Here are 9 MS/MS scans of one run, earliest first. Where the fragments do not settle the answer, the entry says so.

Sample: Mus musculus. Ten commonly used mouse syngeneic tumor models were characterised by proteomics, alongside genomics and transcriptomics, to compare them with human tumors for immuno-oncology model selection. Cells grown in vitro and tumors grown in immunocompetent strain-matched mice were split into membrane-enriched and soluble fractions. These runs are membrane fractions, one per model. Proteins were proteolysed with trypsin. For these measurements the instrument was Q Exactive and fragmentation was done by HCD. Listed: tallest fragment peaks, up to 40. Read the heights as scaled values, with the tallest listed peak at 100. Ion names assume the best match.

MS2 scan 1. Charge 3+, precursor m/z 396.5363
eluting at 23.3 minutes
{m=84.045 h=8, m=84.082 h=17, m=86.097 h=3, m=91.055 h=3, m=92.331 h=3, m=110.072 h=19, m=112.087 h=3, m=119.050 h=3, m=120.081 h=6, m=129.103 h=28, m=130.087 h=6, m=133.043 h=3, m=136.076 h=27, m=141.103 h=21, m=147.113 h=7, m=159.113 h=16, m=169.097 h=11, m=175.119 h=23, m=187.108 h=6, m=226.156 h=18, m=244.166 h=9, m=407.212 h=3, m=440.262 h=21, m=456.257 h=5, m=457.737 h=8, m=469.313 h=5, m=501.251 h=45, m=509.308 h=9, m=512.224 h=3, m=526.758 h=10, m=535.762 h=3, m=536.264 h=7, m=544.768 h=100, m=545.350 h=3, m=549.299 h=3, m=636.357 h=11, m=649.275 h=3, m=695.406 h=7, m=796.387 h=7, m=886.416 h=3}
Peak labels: 112.087: immonium R-17 | 133.043: immonium C(cam) | 159.113: a2 | 169.097: b2-18 | 175.119: y1 | 187.108: b2 | 407.212: y7^2 | 440.262: y4 | 457.737: y8^2 | 501.251: y9^2 | 535.762: y10-18^2 | 544.768: y10^2 | 636.357: y6-17 | 796.387: y7-17
Best candidate: VSSTC[+57.0215]GRPPAR
P(correct): 90%
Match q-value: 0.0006; Protein match: Netrin-1 (Ntn1, O09118); Precursor neutral mass: 1186.587 Da

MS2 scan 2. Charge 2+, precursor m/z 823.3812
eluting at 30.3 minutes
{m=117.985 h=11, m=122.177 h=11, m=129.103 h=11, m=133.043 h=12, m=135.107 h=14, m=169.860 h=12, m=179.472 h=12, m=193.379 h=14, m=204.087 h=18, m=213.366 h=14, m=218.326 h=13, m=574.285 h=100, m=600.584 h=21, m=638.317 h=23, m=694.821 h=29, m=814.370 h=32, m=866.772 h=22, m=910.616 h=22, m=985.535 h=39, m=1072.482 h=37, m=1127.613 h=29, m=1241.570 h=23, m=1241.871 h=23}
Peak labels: 129.103: y1-18 | 133.043: immonium C(cam) | 574.285: y5 | 694.821: y12^2 | 814.370: p-18^2 | 985.535: y9 | 1072.482: b9
Best candidate: EQC[+57.0215]QDPSKVPNESK
P(correct): 60%
Other contenders: none of these, probability 40%
Precursor neutral mass: 1644.748 Da

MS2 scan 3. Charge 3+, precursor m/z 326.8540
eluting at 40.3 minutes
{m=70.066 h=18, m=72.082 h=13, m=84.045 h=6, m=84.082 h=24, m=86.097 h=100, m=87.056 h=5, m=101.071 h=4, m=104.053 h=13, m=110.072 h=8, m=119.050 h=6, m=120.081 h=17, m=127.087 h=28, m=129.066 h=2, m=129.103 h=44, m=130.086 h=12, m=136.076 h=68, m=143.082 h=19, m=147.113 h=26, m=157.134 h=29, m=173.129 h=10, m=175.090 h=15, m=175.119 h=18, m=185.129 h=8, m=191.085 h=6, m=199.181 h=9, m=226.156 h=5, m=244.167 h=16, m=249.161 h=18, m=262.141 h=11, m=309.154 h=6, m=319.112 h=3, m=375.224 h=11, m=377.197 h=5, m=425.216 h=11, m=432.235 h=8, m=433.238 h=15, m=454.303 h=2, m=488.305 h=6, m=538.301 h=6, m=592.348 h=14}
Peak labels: 70.066: immonium P | 84.082: immonium K-17 | 86.097: immonium L/I | 104.053: immonium M | 129.103: y1-18 | 130.086: y1-17 | 136.076: immonium Y | 147.113: y1 | 157.134: a2 | 185.129: b2 | 226.156: y2-18 | 244.167: y2 | 592.348: y5
Best candidate: ALAMGYKPK
P(correct): 99%
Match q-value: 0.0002; Protein match: Trifunctional enzyme subunit beta, mitochondrial (Hadhb, Q99JY0); Precursor neutral mass: 977.540 Da

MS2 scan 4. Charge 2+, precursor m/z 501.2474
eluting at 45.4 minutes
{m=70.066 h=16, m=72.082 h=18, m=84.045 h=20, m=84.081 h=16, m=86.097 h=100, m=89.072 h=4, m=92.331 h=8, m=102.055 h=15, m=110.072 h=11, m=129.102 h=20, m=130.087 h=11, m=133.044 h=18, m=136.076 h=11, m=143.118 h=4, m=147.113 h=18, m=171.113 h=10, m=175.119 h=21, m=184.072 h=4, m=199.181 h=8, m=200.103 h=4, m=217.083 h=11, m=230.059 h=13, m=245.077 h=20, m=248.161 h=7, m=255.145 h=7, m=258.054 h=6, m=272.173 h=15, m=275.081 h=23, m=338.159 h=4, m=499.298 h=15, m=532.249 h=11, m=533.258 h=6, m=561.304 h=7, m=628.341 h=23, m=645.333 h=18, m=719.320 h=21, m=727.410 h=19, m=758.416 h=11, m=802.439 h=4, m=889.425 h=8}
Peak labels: 70.066: immonium P | 72.082: immonium V | 84.045: immonium E-18 | 86.097: immonium L/I | 102.055: immonium E | 133.044: a1 | 175.119: y1 | 255.145: y2-17 | 258.054: b2-17 | 272.173: y2 | 275.081: b2 | 499.298: y4 | 628.341: y5 | 727.410: y6
Best candidate: C[+57.0215]NVENLPR
P(correct): 99%
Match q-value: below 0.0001; Protein match: Golgi apparatus protein 1 (Glg1, Q61543); Precursor neutral mass: 1000.480 Da

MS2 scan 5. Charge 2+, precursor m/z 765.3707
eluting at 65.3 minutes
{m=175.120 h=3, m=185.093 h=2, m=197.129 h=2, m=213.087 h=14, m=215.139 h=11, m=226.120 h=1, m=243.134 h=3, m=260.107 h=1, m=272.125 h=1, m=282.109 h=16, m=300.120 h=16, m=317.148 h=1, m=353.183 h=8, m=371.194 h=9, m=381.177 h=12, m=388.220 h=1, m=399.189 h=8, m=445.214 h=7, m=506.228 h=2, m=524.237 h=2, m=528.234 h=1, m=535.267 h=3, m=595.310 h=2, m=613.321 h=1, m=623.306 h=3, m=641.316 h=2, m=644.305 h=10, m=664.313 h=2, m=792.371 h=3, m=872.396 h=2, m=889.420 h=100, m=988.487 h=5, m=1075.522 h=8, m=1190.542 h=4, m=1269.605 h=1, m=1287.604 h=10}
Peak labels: 175.120: y1 | 185.093: internal PD-28 | 197.129: internal VP | 213.087: internal PD | 215.139: a2 | 226.120: internal PQ | 243.134: b2 | 282.109: internal PDS-18 | 300.120: internal PDS | 399.189: internal PDSV | 445.214: y7^2 | 524.237: b5-18 | 535.267: y4 | 613.321: a6 | 623.306: b6-18 | 641.316: b6 | 644.305: y11^2 | 664.313: y5 | 792.371: y6 | 872.396: y7-17 | 889.420: y7 | 988.487: y8 | 1075.522: y9 | 1190.542: y10 | 1287.604: y11
Best candidate: ELPDSVPQEC[+57.0215]TVR
P(correct): 99%
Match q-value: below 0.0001; Protein match: Myoferlin (Myof, Q69ZN7); Precursor neutral mass: 1528.727 Da

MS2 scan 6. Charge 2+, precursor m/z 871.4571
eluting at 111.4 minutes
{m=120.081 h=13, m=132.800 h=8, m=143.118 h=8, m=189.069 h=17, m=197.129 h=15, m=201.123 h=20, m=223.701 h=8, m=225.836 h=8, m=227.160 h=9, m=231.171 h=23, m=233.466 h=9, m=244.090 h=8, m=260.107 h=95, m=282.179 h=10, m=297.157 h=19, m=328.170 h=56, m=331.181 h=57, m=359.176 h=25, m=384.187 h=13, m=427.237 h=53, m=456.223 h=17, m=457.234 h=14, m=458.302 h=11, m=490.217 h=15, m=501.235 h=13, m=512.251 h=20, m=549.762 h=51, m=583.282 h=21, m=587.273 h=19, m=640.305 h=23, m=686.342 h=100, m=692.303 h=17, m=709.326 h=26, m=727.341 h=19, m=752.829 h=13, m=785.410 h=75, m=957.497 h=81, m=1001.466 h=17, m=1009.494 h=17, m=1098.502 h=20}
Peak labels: 189.069: b2 | 197.129: internal VP | 201.123: internal SL | 231.171: y2 | 260.107: b3 | 297.157: internal PAQ | 328.170: internal PVM | 331.181: a4 | 359.176: b4 | 384.187: internal PAQS | 427.237: internal VPVM | 456.223: b5 | 512.251: internal PAQSQ | 583.282: internal PAQSQA | 686.342: b7 | 785.410: b8 | 957.497: y10
Best candidate: MGAVPVMVPAQSQAGSLV
P(correct): 90%
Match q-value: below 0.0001; Protein match: Endothelial cell-selective adhesion molecule (Esam, Q925F2); Precursor neutral mass: 1740.900 Da

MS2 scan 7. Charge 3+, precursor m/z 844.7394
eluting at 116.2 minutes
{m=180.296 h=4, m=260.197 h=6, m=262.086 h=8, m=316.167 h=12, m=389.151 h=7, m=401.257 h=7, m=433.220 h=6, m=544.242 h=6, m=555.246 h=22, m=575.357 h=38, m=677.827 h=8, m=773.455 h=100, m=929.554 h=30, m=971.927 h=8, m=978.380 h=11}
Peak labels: 260.197: y2 | 262.086: b2 | 316.167: internal PAF | 389.151: internal C[+57.0215]EV | 555.246: internal PVEND | 575.357: y5 | 773.455: y7 | 929.554: y9 | 978.380: b8
Best candidate: TC[+57.0215]EVAAWC[+57.0215]PVENDAGVPTPAFLK
P(correct): 90%
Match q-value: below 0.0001; Protein match: P2X purinoceptor 4 (P2rx4, Q9JJX6); Precursor neutral mass: 2531.196 Da

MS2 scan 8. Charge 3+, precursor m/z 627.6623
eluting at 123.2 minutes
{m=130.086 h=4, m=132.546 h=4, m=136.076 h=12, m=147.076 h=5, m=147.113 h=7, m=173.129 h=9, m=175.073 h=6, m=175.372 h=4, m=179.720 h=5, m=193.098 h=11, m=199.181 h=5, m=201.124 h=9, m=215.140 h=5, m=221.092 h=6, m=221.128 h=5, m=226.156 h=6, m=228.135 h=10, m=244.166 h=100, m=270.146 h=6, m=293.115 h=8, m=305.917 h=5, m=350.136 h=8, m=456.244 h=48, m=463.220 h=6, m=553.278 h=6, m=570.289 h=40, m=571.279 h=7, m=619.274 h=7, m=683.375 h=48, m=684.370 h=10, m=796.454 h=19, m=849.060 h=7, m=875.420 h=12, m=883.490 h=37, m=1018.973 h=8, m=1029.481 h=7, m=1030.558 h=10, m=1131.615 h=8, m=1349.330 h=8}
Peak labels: 130.086: y1-17 | 136.076: immonium Y | 147.076: a2 | 147.113: y1 | 173.129: internal SL-28 | 175.073: b2 | 193.098: internal GY-28 | 201.124: internal SL | 215.140: internal IT | 221.092: internal GY | 226.156: y2-18 | 228.135: internal LN | 244.166: y2 | 270.146: b3-18 | 293.115: internal YE | 350.136: internal GYE | 456.244: y4 | 463.220: internal LGYE | 570.289: y5 | 619.274: b6-18 | 683.375: y6 | 796.454: y7 | 883.490: y8 | 1030.558: y9 | 1131.615: y10
Best candidate: SSLGYEITFSLLNPDPK
P(correct): 99%
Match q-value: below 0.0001; Protein match: GPI-anchor transamidase component PIGS (Pigs, Q6PD26); Precursor neutral mass: 1879.965 Da

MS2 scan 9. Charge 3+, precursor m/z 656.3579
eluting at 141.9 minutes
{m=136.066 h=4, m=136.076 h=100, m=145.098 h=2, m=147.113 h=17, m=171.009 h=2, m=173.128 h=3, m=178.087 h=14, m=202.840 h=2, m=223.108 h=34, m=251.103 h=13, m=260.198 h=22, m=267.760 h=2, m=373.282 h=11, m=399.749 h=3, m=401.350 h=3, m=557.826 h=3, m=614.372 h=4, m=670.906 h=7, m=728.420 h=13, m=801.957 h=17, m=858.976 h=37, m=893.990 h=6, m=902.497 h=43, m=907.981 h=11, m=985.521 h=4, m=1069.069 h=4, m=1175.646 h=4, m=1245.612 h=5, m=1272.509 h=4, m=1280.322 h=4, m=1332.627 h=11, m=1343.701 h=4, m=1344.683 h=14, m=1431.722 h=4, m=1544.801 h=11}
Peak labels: 136.076: immonium Y | 147.113: y1 | 223.108: a2 | 251.103: b2 | 260.198: y2 | 373.282: y3 | 557.826: y9^2 | 614.372: y10^2 | 670.906: y11^2 | 728.420: y12^2 | 801.957: y13^2 | 858.976: y14^2 | 893.990: y15-17^2 | 902.497: y15^2
Best candidate: YSNFDILRDELEVILK
P(correct): 99%
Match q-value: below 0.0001; Protein match: Neprilysin (Mme, Q61391); Precursor neutral mass: 1966.052 Da